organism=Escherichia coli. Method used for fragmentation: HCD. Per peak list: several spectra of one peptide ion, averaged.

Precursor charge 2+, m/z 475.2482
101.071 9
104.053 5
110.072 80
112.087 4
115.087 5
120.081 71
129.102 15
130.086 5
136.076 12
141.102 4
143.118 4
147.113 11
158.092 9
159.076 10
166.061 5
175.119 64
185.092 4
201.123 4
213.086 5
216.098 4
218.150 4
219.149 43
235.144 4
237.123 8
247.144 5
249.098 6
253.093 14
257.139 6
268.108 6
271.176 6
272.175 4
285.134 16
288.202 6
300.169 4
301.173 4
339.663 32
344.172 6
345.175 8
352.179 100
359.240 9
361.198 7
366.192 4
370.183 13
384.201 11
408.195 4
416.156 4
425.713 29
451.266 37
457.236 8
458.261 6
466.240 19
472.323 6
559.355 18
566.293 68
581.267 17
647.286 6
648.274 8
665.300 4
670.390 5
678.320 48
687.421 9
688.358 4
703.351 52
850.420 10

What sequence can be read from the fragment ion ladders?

The neutral mass of the precursor (m/z 475.2482, 2+) is 948.482 Da.

The y ions, taken from the C-terminus, build up from water plus a proton (19.018):
y1 175.119: +156.101 = R
y2 288.202: +113.083 = L/I
y3 451.266: +163.064 = Y
y4 566.293: +115.027 = D
y5 703.351: +137.058 = H
y6 850.420: +147.069 = F
What remains between the final y ion and the whole peptide (MH+)? 99.07 = V

From the N-terminus, the b series, with one proton (1.007) as its origin:
b2 247.144: +246.137 = possibly F + V
b3 384.201: +137.057 = H

Peptide matched to the spectrum: VFHDYLR, computed mass 948.482 Da. Note that the steps do not separate L from I.

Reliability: 99%
Interpreted peaks:
  110.07 immonium H
  112.09 immonium R-NH3
  120.08 immonium F
  136.08 immonium Y
  158.09 y1-NH3
  175.12 y1
  219.15 a2
  247.14 b2
  253.09 internal HD
  257.14 internal FH-CO
  271.18 y2-NH3
  285.13 internal FH
  288.20 y2
  352.18 y5^2+
  366.19 b3-H2O
  384.20 b3
  416.16 internal HDY
  425.71 y6^2+
  451.27 y3
  466.24 prec-H2O^2+
  566.29 y4
  703.35 y5
  850.42 y6